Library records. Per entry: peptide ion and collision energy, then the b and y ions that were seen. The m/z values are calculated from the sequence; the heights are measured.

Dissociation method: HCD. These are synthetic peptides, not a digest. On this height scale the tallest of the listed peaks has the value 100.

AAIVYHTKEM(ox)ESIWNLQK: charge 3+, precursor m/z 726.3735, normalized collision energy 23
  256.166=50% = b3
  830.412=50% = y13 2+
  911.943=100% = y14 2+
  961.477=50% = y15 2+

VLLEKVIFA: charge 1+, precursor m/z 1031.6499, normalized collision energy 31
  213.160=29% = b2
  326.244=17% = b3
  455.286=24% = b4
  577.371=10% = y5
  583.381=29% = b5
  682.450=100% = b6
  795.534=42% = b7
  942.602=10% = b8

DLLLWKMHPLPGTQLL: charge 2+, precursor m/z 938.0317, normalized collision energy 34
  132.102=8% = y1
  229.118=80% = b2
  245.186=10% = y2
  342.202=100% = b3
  373.245=3% = y3
  455.286=30% = b4
  519.284=6% = b8 2+
  567.810=4% = b9 2+
  624.352=7% = b10 2+
  628.366=86% = y6
  641.366=15% = b5
  710.892=2% = y12 2+
  741.451=5% = y7
  751.913=4% = b13 2+
  767.434=3% = y13 2+
  769.461=3% = b6
  815.942=7% = b14 2+
  838.503=18% = y8
  872.484=3% = b15 2+
  900.501=21% = b7
  975.562=8% = y9
  1037.560=26% = b8
  1106.603=8% = y10
  1134.613=2% = b9
  1234.698=11% = y11
  1247.697=35% = b10
  1420.777=8% = y12

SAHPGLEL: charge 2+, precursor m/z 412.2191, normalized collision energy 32
  132.102=82% = y1
  159.076=2% = b2
  225.608=2% = b5 2+
  261.145=1% = y2
  296.135=100% = b3
  393.188=3% = b4
  450.210=43% = b5
  528.303=3% = y5
  563.294=59% = b6
  692.336=30% = b7